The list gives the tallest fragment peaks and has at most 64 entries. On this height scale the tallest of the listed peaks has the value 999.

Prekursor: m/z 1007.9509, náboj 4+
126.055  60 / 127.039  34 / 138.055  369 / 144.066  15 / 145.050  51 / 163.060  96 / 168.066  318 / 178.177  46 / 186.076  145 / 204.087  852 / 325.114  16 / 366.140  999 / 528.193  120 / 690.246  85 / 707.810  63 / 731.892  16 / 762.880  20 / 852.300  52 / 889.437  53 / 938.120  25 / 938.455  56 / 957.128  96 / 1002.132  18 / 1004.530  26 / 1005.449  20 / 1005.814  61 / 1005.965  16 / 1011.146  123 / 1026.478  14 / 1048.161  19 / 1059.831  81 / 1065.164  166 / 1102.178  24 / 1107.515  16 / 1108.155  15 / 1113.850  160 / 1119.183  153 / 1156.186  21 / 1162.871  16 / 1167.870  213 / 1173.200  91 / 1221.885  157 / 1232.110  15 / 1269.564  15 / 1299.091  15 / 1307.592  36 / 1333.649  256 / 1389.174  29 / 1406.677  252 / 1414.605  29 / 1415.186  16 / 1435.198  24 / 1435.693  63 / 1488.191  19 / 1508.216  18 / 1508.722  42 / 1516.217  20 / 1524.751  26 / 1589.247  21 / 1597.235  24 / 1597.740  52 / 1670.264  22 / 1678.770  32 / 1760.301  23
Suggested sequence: unidentified

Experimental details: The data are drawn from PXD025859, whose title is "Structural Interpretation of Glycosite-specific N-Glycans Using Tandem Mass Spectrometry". The study develops StrucGP, an algorithm for interpreting site-specific N-glycan structures on intact glycopeptides from tandem mass spectra. Intact glycopeptides from mouse brain, Drosophila cells and a mixture of four standard glycoproteins were analysed, using different combinations of desalting and enrichment columns and exoglycosidase digestions (sialidase, fucosidase, hexosaminidase, galactosidase) to validate the structure assignments. Protease for the digest: trypsin. Spectra were acquired by HCD fragmentation; the instrument was Orbitrap Fusion Lumos.